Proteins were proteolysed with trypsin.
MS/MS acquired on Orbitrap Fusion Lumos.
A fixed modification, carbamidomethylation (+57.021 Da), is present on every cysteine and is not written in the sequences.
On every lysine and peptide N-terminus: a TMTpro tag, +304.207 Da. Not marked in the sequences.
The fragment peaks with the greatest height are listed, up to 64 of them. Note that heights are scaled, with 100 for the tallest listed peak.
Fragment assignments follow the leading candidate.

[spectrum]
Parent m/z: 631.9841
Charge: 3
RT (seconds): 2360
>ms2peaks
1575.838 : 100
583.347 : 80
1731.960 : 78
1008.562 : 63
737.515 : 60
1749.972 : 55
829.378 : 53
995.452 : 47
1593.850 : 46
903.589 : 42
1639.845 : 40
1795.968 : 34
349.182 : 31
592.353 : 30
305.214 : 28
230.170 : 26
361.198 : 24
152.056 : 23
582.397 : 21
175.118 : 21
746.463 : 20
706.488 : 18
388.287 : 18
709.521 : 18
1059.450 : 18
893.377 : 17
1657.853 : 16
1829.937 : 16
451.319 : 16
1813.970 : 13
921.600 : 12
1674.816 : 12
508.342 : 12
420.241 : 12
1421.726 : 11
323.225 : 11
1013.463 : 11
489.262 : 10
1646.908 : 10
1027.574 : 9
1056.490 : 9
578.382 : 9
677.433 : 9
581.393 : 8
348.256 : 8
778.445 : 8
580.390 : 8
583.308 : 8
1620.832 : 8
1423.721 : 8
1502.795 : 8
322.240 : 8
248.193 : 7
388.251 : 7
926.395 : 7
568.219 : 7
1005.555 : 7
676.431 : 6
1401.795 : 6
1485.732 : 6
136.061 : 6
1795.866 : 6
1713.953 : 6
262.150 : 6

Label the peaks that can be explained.
175.118: y1
262.150: y2
305.214: intact tag
349.182: y3
709.521: a1
737.515: b1
829.378: y8-CH4SO
893.377: y8
903.589: b3-H3PO4
1059.450: y10-H3PO4

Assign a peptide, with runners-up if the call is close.
KPS(+79.97)PGM(+15.99)QDSSR 99%

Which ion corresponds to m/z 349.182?
The ion observed at m/z 349.182 is y3. It represents the last 3 residues (SSR), charge 1+.